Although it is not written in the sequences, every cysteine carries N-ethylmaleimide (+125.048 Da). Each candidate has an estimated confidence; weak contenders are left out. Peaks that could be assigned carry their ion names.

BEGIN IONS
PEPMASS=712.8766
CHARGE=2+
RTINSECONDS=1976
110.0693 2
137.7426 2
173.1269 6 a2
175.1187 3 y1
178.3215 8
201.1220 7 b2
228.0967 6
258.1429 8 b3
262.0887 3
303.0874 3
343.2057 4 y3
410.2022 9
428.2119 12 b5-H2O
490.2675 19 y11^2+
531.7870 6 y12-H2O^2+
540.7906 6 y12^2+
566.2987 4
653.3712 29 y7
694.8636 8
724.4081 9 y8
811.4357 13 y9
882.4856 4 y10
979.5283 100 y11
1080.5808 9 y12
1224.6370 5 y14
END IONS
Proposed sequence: SLGSTPASAPAAAPAR
P(correct): 0.99
Modifications: none; Chemical formula: C60H101N19O21; Calculated mass: 1423.7419 Da; Precursor mass error: -2.3 ppm; Intensity explained: 85%; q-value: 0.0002; Peptide ends: one end was not made by the enzyme

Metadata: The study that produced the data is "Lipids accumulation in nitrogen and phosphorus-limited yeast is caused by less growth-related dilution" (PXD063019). The study covers Yarrowia lipolytica and Rhodotorula toruloides. Proteolysis was carried out with trypsin. Which fragmentation method? HCD.